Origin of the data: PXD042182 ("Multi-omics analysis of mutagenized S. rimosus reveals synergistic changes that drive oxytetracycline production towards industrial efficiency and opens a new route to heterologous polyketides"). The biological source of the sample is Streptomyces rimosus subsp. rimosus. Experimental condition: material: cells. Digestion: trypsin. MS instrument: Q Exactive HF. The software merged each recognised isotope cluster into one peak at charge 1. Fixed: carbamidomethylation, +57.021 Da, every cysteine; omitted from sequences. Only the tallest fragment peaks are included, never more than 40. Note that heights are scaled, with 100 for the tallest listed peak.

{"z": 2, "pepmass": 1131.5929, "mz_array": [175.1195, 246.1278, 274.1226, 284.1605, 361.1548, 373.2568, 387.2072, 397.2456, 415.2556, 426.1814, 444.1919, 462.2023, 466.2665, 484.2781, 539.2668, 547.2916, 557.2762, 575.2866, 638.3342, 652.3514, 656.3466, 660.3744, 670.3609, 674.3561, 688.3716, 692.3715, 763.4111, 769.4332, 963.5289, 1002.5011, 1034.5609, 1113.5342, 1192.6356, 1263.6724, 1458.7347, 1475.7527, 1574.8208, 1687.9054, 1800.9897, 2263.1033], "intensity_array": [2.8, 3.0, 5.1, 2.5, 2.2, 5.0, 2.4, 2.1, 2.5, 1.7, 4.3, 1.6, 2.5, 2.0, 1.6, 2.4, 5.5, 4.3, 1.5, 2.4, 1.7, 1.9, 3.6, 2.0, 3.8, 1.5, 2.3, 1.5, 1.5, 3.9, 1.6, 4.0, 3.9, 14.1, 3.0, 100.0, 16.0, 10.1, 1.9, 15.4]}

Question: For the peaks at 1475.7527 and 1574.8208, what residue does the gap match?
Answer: The interval measures 99.0681 and matches valine (V), residue mass 99.0684.

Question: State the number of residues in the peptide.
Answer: The peptide is 22 residues long.

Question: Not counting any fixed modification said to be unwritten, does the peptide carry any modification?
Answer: No modification to report.

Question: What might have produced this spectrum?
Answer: CLSTLLVPDAGTATVAGFDVVR
Probability: 99%

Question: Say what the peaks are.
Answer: 175.12 (y1 +R), 373.26 (y3 +VV), 692.37 (y6 +GFD), 763.41 (y7 +A), 963.53 (y9 +TV), 1034.56 (y10 +A), 1192.64 (y12 +GT), 1263.67 (y13 +A), 1475.75 (y15 +PD), 1574.82 (y16 +V), 1687.91 (y17 +L), 1800.99 (y18 +L), 274.12 (b2 +CL), 361.15 (b3 +S), 462.20 (b4 +T), 575.29 (b5 +L), 688.37 (b6 +L), 1458.73 (y15-NH3), 444.19 (b4-H2O), 557.28 (b5-H2O), 670.36 (b6-H2O), 769.43 (b7-H2O), 246.13 (a2), 547.29 (a5), 660.37 (a6), 415.26 (LSTL internal)